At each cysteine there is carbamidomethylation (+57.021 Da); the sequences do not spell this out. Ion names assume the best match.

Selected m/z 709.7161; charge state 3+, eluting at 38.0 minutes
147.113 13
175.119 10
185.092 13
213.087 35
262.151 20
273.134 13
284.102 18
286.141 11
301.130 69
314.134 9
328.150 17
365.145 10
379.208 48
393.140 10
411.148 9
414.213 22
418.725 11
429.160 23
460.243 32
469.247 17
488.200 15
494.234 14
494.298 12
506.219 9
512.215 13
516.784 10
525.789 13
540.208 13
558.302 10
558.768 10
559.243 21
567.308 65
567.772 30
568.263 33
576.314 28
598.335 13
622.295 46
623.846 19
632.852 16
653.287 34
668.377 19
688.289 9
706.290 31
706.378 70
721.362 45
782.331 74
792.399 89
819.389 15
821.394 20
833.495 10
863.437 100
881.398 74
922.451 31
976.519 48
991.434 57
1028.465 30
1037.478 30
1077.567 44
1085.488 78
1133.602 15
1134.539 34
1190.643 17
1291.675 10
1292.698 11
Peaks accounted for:
| m/z | ion |
|---|---|
| 175.12 | y1+ |
| 379.21 | y3+ |
| 494.23 | y4+ |
| 622.30 | y5+ |
| 721.36 | y6+ |
| 792.40 | y7+ |
| 863.44 | y8+ |
| 976.52 | y9+ |
| 1077.57 | y10+ |
| 1190.64 | y11+ |
| 301.13 | b2+ |
| 414.21 | b3+ |
| 598.34 | b5+ |
| 418.73 | b7++ |
| 469.25 | b8++ |
| 525.79 | b9++ |
| 576.31 | b10++ |
| 632.85 | b11++ |
| 668.38 | b12++ |
| 460.24 | b8-H2O++ |
| 516.78 | b9-H2O++ |
| 1133.60 | b10-H2O+ |
| 567.31 | b10-H2O++ |
| 623.85 | b11-H2O++ |
| 273.13 | a2+ |
Candidates, best first:
1. YHLLAHTTLTLAAVQDGFR | 99%
Mods: none
Precursor mass error: -0.4 ppm
Explained intensity: 46%
Protein: Rhotekin (RTKN, Q9BST9)
Observed mass: 2126.126 Da
Order taken from the database: Y1-H2, L4-A5, H6-T7, G17-F18

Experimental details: The sample analysed here came from Homo sapiens. The sample: run type: fraction series; strain: Hep3B; material: cells; health: hepatocellular carcinoma; method: Q Exactive, data-dependent LC-MS/MS; fraction: fraction 20. Fragmented by HCD.